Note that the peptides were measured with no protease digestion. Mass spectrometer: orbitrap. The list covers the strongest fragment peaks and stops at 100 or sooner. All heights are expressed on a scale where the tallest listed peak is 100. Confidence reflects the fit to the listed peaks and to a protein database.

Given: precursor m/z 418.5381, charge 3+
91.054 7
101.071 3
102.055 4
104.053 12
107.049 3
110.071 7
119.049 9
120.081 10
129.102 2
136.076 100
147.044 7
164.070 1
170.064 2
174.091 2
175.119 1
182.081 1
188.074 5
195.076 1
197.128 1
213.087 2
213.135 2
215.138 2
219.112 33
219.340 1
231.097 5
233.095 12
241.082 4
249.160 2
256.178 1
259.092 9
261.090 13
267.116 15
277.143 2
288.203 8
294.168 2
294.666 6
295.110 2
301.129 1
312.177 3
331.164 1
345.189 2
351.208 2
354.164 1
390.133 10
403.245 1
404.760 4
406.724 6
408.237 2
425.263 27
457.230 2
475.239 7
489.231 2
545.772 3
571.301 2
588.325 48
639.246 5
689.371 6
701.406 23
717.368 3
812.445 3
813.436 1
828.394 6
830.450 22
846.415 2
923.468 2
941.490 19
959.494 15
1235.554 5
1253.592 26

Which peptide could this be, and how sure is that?
- YMEEIYHRI (confidence 0.99)

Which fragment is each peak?
288.203: y2
425.263: y3
213.135: y3(2+)
588.325: y4
294.666: y4(2+)
701.406: y5
351.208: y5(2+)
830.450: y6
959.494: y7
545.772: y8(2+)
295.110: b2
408.237: y3-NH3
571.301: y4-NH3
812.445: y6-H2O
406.724: y6-H2O(2+)
941.490: y7-H2O
267.116: a2
1253.592: prec
231.097: int. EE-CO
233.095: int. ME-CO
241.082: int. EE-H2O
259.092: int. EE
261.090: int. ME
294.168: int. HR
301.129: int. YH
390.133: int. MEE
457.230: int. YHR
102.055: imm(E)
104.053: imm(M)
110.071: imm(H)
136.076: imm(Y)

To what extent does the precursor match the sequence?
Expected m/z 418.5376; deviation +1.1 ppm.